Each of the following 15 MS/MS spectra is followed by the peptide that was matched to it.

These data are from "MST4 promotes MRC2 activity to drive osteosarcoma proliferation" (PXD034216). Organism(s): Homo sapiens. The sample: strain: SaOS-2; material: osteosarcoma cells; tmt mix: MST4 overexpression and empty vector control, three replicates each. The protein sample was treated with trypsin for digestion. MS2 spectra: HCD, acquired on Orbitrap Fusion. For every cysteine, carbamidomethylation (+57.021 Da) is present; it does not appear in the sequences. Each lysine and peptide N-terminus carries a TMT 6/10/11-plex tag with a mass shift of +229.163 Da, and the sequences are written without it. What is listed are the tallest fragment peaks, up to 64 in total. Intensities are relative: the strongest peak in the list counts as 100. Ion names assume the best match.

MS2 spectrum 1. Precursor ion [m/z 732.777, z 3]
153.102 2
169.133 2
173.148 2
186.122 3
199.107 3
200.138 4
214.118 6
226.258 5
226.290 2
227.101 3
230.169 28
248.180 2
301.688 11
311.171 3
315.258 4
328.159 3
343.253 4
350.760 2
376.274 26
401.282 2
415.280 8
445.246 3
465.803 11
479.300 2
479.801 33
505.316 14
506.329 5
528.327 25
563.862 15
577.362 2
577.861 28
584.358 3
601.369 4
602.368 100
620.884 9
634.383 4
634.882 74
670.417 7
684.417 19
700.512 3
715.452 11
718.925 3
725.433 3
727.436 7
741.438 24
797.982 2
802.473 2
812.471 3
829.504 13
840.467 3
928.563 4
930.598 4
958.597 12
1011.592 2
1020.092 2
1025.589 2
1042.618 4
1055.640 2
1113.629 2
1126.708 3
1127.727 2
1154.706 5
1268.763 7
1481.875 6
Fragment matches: 376.274 -> y1 +K, 505.316 -> y2 +E, 602.368 -> y3 +P, 301.688 -> y3^2, 715.452 -> y4 +I, 829.504 -> y5 +N, 928.563 -> y6 +V, 343.253 -> b1 +I, 700.512 -> b2 +K, 350.760 -> b2^2, 415.280 -> b3^2 +E, 958.597 -> b4 +E, 479.801 -> b4^2, 1055.640 -> b5 +P, 528.327 -> b5^2, 1154.706 -> b6 +V, 577.861 -> b6^2, 1268.763 -> b7 +N, 634.882 -> b7^2, 684.417 -> b8^2 +V, 1481.875 -> b9 +N, 741.438 -> b9^2, 797.982 -> b10^2 +I, 584.358 -> y3-H2O, 812.471 -> y5-NH3, 1025.589 -> y7-NH3, 315.258 -> a1, 930.598 -> a4, 186.122 -> VN-CO internal, 199.107 -> EP-CO internal, 214.118 -> VN internal, 227.101 -> EP internal, 311.171 -> PVN internal, 328.159 -> NVN internal, 230.169 -> whole tag
Best candidate: IKEEPVNVNIPEK
Estimated confidence: high
Other candidates: none in contention
Molecular formula: C91[13C]12H173N20[15N]3O28
Monoisotopic mass: 2195.3134 Da
Intensity explained: 81%
Protein's organism: Homo sapiens
Stretches of unproven order: none

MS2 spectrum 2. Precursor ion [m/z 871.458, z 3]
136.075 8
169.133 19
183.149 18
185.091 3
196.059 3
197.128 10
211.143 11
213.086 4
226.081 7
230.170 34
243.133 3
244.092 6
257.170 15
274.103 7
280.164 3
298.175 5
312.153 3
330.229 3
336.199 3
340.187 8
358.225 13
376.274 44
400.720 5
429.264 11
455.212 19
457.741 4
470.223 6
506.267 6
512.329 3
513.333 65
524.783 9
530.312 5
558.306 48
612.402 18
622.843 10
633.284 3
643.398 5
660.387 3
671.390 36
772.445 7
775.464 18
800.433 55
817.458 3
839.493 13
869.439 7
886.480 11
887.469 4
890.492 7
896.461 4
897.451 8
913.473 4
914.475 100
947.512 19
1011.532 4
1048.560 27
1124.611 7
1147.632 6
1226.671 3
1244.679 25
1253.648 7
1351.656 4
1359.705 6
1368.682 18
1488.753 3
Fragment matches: 376.274 -> y1 +K, 513.333 -> y2 +H, 257.170 -> y2^2, 612.402 -> y3 +V, 775.464 -> y4 +Y, 890.492 -> y5 +D, 947.512 -> y6 +G, 1048.560 -> y7 +T, 524.783 -> y7^2, 1147.632 -> y8 +V, 1244.679 -> y9 +P, 622.843 -> y9^2, 1359.705 -> y10 +D, 1488.753 -> y11 +E, 358.225 -> b1 +Q, 429.264 -> b2 +A, 558.306 -> b3 +E, 671.390 -> b4 +I, 800.433 -> b5 +E, 914.475 -> b6 +N, 1011.532 -> b7 +P, 1124.611 -> b8 +L, 1253.648 -> b9 +E, 1368.682 -> b10 +D, 1226.671 -> y9-H2O, 896.461 -> b6-H2O, 897.451 -> b6-NH3, 1351.656 -> b10-NH3, 530.312 -> a3, 643.398 -> a4, 886.480 -> a6, 169.133 -> PV-CO internal, 183.149 -> PL-CO internal, 185.091 -> DP-CO internal, 197.128 -> PV internal, 211.143 -> PL internal, 213.086 -> DP internal, 226.081 -> EN-H2O internal, 243.133 -> EI internal, 244.092 -> EN internal, 274.103 -> TGD internal, 280.164 -> PVT-H2O internal, 298.175 -> PVT internal, 312.153 -> DPV internal, 340.187 -> PLE internal, 455.212 -> PLED internal, 470.223 -> PVTGD internal, 633.284 -> PVTGDY internal, 136.075 -> imm Y, 230.170 -> whole tag
Best candidate: QAEIENPLEDPVTGDYVHK
Estimated confidence: high
Other candidates: none in contention
Molecular formula: C110[13C]8H184N26[15N]2O38
Monoisotopic mass: 2611.3535 Da
Intensity explained: 92%
Protein's organism: Homo sapiens
Stretches of unproven order: none

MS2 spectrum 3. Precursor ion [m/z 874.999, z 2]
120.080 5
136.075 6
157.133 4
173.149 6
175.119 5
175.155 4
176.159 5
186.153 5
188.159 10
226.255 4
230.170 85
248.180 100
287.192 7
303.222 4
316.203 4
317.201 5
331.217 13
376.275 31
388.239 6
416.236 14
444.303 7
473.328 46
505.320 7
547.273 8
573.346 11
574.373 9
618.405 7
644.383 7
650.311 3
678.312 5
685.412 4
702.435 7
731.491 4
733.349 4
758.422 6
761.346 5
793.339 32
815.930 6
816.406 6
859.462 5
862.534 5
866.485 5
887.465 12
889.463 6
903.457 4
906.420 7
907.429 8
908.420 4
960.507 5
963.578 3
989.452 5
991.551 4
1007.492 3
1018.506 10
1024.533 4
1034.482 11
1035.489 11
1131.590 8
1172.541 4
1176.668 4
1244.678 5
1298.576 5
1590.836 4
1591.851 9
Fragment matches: 376.275 -> y1 +K, 505.320 -> y2 +E, 618.405 -> y3 +L, 731.491 -> y4 +L, 862.534 -> y5 +M, 991.551 -> y6 +E, 1176.668 -> y8 +AN, 331.217 -> b1 +T, 444.303 -> b2 +L, 573.346 -> b3 +E, 644.383 -> b4 +A, 758.422 -> b5 +N, 887.465 -> b6 +E, 1018.506 -> b7 +M, 1131.590 -> b8 +L, 1244.678 -> b9 +L, 303.222 -> a1, 866.485 -> precursor-NH3^2, 230.170 -> whole tag
Best candidate: TLEANEMLLEK
Estimated confidence: high
Other candidates: none in contention
Molecular formula: C71[13C]8H135N15[15N]2O24S
Monoisotopic mass: 1747.9796 Da
Intensity explained: 36%
Protein's organism: Homo sapiens
Stretches of unproven order: none

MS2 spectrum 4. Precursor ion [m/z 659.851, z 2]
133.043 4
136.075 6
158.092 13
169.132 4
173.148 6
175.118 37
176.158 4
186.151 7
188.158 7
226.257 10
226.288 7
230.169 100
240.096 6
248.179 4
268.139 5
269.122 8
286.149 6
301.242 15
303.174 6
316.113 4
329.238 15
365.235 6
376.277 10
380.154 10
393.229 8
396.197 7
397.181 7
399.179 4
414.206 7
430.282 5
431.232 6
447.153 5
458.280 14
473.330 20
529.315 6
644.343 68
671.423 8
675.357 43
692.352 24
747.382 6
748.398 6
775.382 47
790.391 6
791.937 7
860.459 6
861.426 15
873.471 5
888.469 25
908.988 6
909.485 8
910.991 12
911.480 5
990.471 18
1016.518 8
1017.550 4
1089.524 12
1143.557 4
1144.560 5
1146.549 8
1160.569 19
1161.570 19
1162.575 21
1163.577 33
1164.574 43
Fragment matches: 175.118 -> y1 +R, 303.174 -> y2 +Q, 431.232 -> y3 +Q, 675.357 -> y5 +MI, 790.391 -> y6 +D, 861.426 -> y7 +A, 990.471 -> y8 +E, 329.238 -> b1 +V, 458.280 -> b2 +E, 529.315 -> b3 +A, 644.343 -> b4 +D, 775.382 -> b5 +M, 888.469 -> b6 +I, 1016.518 -> b7 +Q, 158.092 -> y1-NH3, 286.149 -> y2-NH3, 414.206 -> y3-NH3, 301.242 -> a1, 430.282 -> a2, 316.113 -> EAD internal, 447.153 -> EADM internal, 230.169 -> whole tag
Best candidate: VEADMIQQR
Estimated confidence: high
Other candidates: none in contention
Molecular formula: C52[13C]4H96N15[15N]O18S
Monoisotopic mass: 1317.6914 Da
Intensity explained: 53%
Protein's organism: Homo sapiens
Stretches of unproven order: none

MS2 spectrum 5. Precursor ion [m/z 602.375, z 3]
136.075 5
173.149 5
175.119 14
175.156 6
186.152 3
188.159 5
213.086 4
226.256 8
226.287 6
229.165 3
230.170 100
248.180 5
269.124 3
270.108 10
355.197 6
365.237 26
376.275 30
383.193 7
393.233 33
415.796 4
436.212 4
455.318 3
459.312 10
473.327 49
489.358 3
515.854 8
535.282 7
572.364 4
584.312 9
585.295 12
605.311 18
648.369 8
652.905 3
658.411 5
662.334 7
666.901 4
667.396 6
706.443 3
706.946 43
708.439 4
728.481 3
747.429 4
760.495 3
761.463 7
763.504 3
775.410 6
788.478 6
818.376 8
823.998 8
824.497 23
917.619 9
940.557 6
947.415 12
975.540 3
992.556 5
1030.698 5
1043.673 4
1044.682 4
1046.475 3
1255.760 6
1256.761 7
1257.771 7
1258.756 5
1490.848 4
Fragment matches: 376.275 -> y1 +K, 473.327 -> y2 +P, 415.796 -> y3^2 +K, 917.619 -> y4 +S, 459.312 -> y4^2, 1030.698 -> y5 +I, 515.854 -> y5^2, 706.946 -> y9^2, 393.233 -> b1 +Y, 605.311 -> b3 +PD, 662.334 -> b4 +G, 775.410 -> b5 +I, 975.540 -> b7 +IS, 666.901 -> b8^2 +K, 455.318 -> y2-H2O, 365.237 -> a1, 213.086 -> PD internal, 270.108 -> PDG internal, 383.193 -> PDGI internal, 136.075 -> imm Y, 230.170 -> whole tag
Best candidate: YPDGIISKPK
Estimated confidence: high
Other candidates: none in contention
Molecular formula: C76[13C]12H144N15[15N]3O21
Monoisotopic mass: 1804.1067 Da
Intensity explained: 60%
Protein's organism: Homo sapiens
Stretches of unproven order: P2-D3

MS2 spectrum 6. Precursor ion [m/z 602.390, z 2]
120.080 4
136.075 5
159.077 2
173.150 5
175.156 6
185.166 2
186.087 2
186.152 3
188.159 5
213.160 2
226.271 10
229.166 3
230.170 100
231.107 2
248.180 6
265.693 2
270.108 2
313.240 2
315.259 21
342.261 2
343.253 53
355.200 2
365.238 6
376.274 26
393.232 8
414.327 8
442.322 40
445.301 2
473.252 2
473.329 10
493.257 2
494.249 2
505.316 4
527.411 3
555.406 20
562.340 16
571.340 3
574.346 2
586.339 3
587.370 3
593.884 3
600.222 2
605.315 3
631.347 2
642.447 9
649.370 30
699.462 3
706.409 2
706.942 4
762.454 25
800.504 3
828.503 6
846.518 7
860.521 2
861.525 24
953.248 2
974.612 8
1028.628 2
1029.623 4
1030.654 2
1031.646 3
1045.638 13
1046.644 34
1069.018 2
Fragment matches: 376.274 -> y1 +K, 505.316 -> y2 +E, 562.340 -> y3 +G, 649.370 -> y4 +S, 762.454 -> y5 +L, 861.525 -> y6 +V, 343.253 -> b1 +L, 442.322 -> b2 +V, 555.406 -> b3 +L, 699.462 -> b5 +SG, 828.503 -> b6 +E, 315.259 -> a1, 414.327 -> a2, 527.411 -> a3, 800.504 -> a6, 185.166 -> VL-CO internal, 213.160 -> VL internal, 230.170 -> whole tag
Best candidate: LVLSGEK
Estimated confidence: high
Other candidates: none in contention
Molecular formula: C49[13C]8H100N10[15N]2O15
Monoisotopic mass: 1202.7640 Da
Intensity explained: 65%
Stretches of unproven order: none

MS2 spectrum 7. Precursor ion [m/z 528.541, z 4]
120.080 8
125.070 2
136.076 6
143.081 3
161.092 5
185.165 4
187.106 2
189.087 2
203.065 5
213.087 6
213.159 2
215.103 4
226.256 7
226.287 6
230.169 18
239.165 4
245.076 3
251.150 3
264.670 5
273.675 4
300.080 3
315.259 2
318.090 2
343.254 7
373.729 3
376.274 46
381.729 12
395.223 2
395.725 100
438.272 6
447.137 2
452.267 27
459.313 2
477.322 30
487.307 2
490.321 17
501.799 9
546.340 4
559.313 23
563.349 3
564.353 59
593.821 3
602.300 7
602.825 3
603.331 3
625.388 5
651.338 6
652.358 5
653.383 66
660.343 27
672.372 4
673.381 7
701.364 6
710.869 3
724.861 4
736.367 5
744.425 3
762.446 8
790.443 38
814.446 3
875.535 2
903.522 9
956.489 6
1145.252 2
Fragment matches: 376.274 -> y1 +K, 477.322 -> y2 +T, 239.165 -> y2^2, 564.353 -> y3 +S, 343.254 -> b1 +L, 490.321 -> b2 +F, 653.383 -> b3 +Y, 790.443 -> b4 +H, 395.725 -> b4^2, 903.522 -> b5 +I, 452.267 -> b5^2, 501.799 -> b6^2 +V, 559.313 -> b7^2 +D, 602.825 -> b8^2 +S, 660.343 -> b9^2 +D, 724.861 -> b10^2 +E, 459.313 -> y2-H2O, 546.340 -> y3-H2O, 273.675 -> y3-H2O^2, 593.821 -> b8-H2O^2, 651.338 -> b9-H2O^2, 315.259 -> a1, 625.388 -> a3, 762.446 -> a4, 875.535 -> a5, 161.092 -> ST-CO internal, 185.165 -> IV-CO internal, 187.106 -> VS internal, 189.087 -> ST internal, 203.065 -> DS internal, 213.159 -> IV internal, 215.103 -> VD internal, 245.076 -> DE internal, 251.150 -> HI internal, 300.080 -> DSD-H2O internal, 318.090 -> DSD internal, 447.137 -> DSDE internal, 120.080 -> imm F, 136.076 -> imm Y, 230.169 -> whole tag, 603.331 -> b8^2+i
Best candidate: LFYHIVDSDEVSTK
Estimated confidence: high
Other candidates: none in contention
Molecular formula: C91[13C]8H153N19[15N]2O29
Monoisotopic mass: 2110.1352 Da
Intensity explained: 84%
Protein's organism: Homo sapiens
Stretches of unproven order: none

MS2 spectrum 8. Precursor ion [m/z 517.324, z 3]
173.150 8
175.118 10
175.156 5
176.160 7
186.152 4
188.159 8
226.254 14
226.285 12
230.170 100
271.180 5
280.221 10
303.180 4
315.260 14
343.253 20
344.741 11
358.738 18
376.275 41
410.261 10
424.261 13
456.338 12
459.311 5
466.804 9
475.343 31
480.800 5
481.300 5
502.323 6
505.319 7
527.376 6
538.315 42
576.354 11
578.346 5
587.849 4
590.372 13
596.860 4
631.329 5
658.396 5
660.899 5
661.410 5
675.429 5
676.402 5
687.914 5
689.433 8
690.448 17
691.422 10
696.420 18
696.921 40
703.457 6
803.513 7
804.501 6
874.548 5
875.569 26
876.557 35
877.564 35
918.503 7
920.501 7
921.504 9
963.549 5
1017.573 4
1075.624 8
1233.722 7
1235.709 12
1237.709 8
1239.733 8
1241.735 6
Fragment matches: 376.275 -> y1 +K, 475.343 -> y2 +V, 590.372 -> y3 +D, 703.457 -> y4 +L, 963.549 -> y6 +EM, 358.738 -> b2^2 +KE, 424.261 -> b3^2 +M, 480.800 -> b4^2 +L, 1075.624 -> b5 +D, 538.315 -> b5^2, 587.849 -> b6^2 +V, 230.170 -> whole tag, 481.300 -> b4^2+i
Best candidate: KEMLDVK
Estimated confidence: high
Other candidates: none in contention
Molecular formula: C61[13C]12H127N12[15N]3O18S
Monoisotopic mass: 1548.9518 Da
Intensity explained: 36%
Protein's organism: Homo sapiens
Stretches of unproven order: none

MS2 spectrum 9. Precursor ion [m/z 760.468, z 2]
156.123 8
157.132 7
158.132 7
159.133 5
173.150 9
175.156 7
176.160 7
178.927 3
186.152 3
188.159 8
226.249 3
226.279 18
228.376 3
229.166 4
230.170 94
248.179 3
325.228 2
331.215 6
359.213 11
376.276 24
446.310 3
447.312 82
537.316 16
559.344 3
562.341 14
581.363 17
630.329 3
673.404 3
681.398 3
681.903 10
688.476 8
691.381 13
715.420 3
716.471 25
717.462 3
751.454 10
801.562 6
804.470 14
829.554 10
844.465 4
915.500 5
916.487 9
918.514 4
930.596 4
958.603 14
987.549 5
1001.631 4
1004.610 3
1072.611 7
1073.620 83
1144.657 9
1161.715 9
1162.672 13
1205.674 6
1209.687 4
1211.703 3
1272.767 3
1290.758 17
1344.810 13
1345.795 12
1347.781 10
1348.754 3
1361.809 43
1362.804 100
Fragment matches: 376.276 -> y1 +K, 447.312 -> y2 +A, 562.341 -> y3 +D, 691.381 -> y4 +E, 804.470 -> y5 +I, 1161.715 -> y6 +K, 581.363 -> y6^2, 359.213 -> b1 +E, 716.471 -> b2 +K, 829.554 -> b3 +I, 958.603 -> b4 +E, 1073.620 -> b5 +D, 537.316 -> b5^2, 1144.657 -> b6 +A, 331.215 -> a1, 688.476 -> a2, 801.562 -> a3, 930.596 -> a4, 751.454 -> precursor-H2O^2, 715.420 -> KIED internal, 230.170 -> whole tag
Best candidate: EKIEDAK
Estimated confidence: high
Other candidates: none in contention
Molecular formula: C59[13C]12H121N12[15N]3O20
Monoisotopic mass: 1518.9226 Da
Intensity explained: 54%
Protein's organism: Homo sapiens
Stretches of unproven order: none

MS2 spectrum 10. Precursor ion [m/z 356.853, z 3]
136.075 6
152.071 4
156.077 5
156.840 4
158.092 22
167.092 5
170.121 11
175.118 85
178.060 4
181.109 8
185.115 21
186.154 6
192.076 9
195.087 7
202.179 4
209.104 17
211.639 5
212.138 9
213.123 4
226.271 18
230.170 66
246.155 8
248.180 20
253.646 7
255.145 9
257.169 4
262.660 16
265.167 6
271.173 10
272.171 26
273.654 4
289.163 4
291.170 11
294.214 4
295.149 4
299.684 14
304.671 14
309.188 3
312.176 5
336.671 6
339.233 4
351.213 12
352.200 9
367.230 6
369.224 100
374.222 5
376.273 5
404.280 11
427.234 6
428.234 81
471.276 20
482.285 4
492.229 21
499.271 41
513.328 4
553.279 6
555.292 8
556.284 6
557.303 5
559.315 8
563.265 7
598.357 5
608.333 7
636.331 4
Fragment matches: 175.118 -> y1 +R, 272.171 -> y2 +P, 369.224 -> y3 +P, 185.115 -> y3^2, 253.646 -> y4^2 +H, 289.163 -> y5^2 +A, 492.229 -> b2 +M[Oxidation]D, 563.265 -> b3 +A, 158.092 -> y1-NH3, 255.145 -> y2-NH3, 351.213 -> y3-H2O, 352.200 -> y3-NH3, 428.234 -> b2-CH4SO, 499.271 -> b3-CH4SO, 636.331 -> b4-CH4SO, 230.170 -> whole tag
Best candidate: M[Oxidation]DAHPPR
Estimated confidence: high
Other candidates: none in contention
Molecular formula: C42[13C]4H74N13[15N]O13S
Monoisotopic mass: 1067.5385 Da
Intensity explained: 59%
Stretches of unproven order: M1-D2

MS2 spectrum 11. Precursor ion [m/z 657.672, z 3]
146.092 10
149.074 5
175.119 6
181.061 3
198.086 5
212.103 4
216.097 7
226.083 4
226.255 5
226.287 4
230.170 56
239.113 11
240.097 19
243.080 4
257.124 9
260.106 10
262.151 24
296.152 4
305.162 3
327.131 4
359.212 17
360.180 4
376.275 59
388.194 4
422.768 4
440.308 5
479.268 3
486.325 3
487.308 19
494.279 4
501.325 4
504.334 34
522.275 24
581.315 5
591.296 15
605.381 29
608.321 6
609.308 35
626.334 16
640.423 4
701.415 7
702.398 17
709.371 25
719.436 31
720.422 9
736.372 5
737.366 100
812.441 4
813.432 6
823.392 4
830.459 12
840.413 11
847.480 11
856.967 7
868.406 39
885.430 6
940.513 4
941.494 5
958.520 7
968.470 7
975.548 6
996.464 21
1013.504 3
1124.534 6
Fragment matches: 376.275 -> y1 +K, 504.334 -> y2 +Q, 605.381 -> y3 +T, 847.480 -> y5 +QN, 975.548 -> y6 +Q, 359.212 -> b1 +E, 522.275 -> b2 +Y, 609.308 -> b3 +S, 737.366 -> b4 +Q, 868.406 -> b5 +M, 996.464 -> b6 +Q, 1124.534 -> b7 +Q, 486.325 -> y2-H2O, 487.308 -> y2-NH3, 701.415 -> y4-H2O, 702.398 -> y4-NH3, 830.459 -> y5-NH3, 958.520 -> y6-NH3, 479.268 -> y6-H2O^2, 591.296 -> b3-H2O, 494.279 -> a2, 581.315 -> a3, 709.371 -> a4, 840.413 -> a5, 968.470 -> a6, 198.086 -> SQ-H2O internal, 216.097 -> SQ internal, 257.124 -> QQ internal, 260.106 -> QM internal, 230.170 -> whole tag
Best candidate: EYSQMQQQNTQK
Estimated confidence: high
Other candidates: none in contention
Molecular formula: C77[13C]8H137N21[15N]2O28S
Monoisotopic mass: 1969.9933 Da
Intensity explained: 71%
Protein's organism: Homo sapiens
Stretches of unproven order: Q8-N9

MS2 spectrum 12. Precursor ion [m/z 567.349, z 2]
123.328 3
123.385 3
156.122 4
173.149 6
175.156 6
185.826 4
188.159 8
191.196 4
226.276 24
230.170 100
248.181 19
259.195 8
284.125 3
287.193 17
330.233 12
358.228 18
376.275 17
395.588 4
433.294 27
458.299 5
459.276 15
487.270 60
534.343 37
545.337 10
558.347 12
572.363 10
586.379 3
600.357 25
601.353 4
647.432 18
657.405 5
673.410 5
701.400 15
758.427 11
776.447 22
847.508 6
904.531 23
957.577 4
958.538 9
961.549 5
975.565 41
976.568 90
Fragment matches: 376.275 -> y1 +K, 433.294 -> y2 +G, 534.343 -> y3 +T, 647.432 -> y4 +I, 847.508 -> y6 +AE, 287.193 -> b1 +G, 358.228 -> b2 +A, 487.270 -> b3 +E, 600.357 -> b4 +I, 701.400 -> b5 +T, 758.427 -> b6 +G, 259.195 -> a1, 330.233 -> a2, 459.276 -> a3, 572.363 -> a4, 673.410 -> a5, 558.347 -> precursor-H2O^2, 230.170 -> whole tag
Best candidate: GAEITGK
Estimated confidence: high
Other candidates: none in contention
Molecular formula: C44[13C]8H90N10[15N]2O15
Monoisotopic mass: 1132.6858 Da
Intensity explained: 57%
Protein's organism: Homo sapiens
Stretches of unproven order: none

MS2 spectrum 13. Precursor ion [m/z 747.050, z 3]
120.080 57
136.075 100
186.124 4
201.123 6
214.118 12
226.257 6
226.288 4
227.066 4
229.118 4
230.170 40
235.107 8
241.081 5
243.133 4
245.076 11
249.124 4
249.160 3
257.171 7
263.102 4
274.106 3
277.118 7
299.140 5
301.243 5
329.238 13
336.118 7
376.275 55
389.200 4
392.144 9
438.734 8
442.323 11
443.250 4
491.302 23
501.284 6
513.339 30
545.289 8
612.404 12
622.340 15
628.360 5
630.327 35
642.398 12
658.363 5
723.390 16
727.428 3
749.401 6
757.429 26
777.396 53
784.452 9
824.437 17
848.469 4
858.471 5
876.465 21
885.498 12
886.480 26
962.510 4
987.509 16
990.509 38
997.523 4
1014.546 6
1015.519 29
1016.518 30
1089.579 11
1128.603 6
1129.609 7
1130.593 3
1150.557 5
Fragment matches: 376.275 -> y1 +K, 491.302 -> y2 +D, 622.340 -> y3 +M, 723.390 -> y4 +T, 824.437 -> y5 +T, 987.509 -> y6 +Y, 1150.557 -> y7 +Y, 501.284 -> b3 +AAE, 630.327 -> b4 +E, 777.396 -> b5 +F, 876.465 -> b6 +V, 990.509 -> b7 +N, 1089.579 -> b8 +V, 749.401 -> a5, 848.469 -> a6, 962.510 -> a7, 186.124 -> VN-CO internal, 214.118 -> VN internal, 249.124 -> EF-CO internal, 277.118 -> EF internal, 120.080 -> imm F, 136.075 -> imm Y, 230.170 -> whole tag
Best candidate: AAEEFVNVYYTTMDK
Estimated confidence: high
Other candidates: none in contention
Molecular formula: C96[13C]8H157N19[15N]2O31S
Monoisotopic mass: 2238.1284 Da
Intensity explained: 59%
Protein's organism: Homo sapiens
Stretches of unproven order: A1-E3

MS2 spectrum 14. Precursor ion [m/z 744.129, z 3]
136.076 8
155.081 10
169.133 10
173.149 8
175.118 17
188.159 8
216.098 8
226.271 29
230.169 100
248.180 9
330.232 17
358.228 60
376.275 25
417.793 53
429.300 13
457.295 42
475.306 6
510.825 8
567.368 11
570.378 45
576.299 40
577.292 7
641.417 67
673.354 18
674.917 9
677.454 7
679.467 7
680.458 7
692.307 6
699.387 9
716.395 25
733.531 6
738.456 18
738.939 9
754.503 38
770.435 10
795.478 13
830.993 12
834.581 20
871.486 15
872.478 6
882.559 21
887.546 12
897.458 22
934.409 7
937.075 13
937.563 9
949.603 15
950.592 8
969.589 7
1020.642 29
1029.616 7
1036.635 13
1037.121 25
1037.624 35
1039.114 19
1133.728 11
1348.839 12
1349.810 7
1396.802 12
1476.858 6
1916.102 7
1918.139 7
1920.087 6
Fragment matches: 376.275 -> y1 +K, 733.531 -> y2 +K, 834.581 -> y3 +T, 417.793 -> y3^2, 949.603 -> y4 +D, 475.306 -> y4^2, 1020.642 -> y5 +A, 510.825 -> y5^2, 1133.728 -> y6 +L, 567.368 -> y6^2, 674.917 -> y8^2 +SQ, 1476.858 -> y9 +Q, 738.939 -> y9^2, 795.478 -> y10^2 +L, 830.993 -> y11^2 +A, 887.546 -> y12^2 +L, 937.075 -> y13^2 +V, 358.228 -> b1 +Q, 457.295 -> b2 +V, 570.378 -> b3 +L, 641.417 -> b4 +A, 754.503 -> b5 +L, 882.559 -> b6 +Q, 969.589 -> b7 +S, 1396.802 -> b11, 330.232 -> a1, 429.300 -> a2, 738.456 -> precursor-NH3^3, 216.098 -> QS internal, 230.169 -> whole tag
Best candidate: QVLALQSQLADTKK
Estimated confidence: high
Other candidates: none in contention
Molecular formula: C91[13C]12H179N22[15N]3O28
Monoisotopic mass: 2229.3665 Da
Intensity explained: 62%
Protein's organism: Homo sapiens
Stretches of unproven order: none

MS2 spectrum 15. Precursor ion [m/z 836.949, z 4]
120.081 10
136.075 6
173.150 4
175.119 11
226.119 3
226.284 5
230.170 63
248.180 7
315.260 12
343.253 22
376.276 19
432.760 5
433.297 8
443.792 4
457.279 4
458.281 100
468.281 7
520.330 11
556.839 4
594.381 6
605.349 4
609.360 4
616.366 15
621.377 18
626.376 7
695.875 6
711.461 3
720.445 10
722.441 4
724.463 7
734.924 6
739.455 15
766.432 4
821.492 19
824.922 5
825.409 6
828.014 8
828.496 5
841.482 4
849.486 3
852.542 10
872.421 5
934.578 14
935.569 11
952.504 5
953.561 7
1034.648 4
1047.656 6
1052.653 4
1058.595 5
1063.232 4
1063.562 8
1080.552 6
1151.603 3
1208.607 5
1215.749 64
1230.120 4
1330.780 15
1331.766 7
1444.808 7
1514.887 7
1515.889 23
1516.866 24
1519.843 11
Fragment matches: 175.119 -> y1 +R, 695.875 -> y11^2, 824.922 -> y13^2 +EE, 343.253 -> b1 +L, 458.281 -> b2 +D, 443.792 -> b4^2 +AK, 556.839 -> b6^2 +PE, 734.924 -> b9^2 +LQD, 315.260 -> a1, 120.081 -> imm F, 230.170 -> whole tag
Best candidate: LDAKPELQDLDEEFRENNIEIVTR
Estimated confidence: fairly high
Other candidates: none in contention
Molecular formula: C140[13C]8H240N36[15N]2O49
Monoisotopic mass: 3343.7665 Da
Intensity explained: 34%
Protein's organism: Homo sapiens
Stretches of unproven order: A3-K4, P5-E6, L7-D9, L10-D11, F14-T23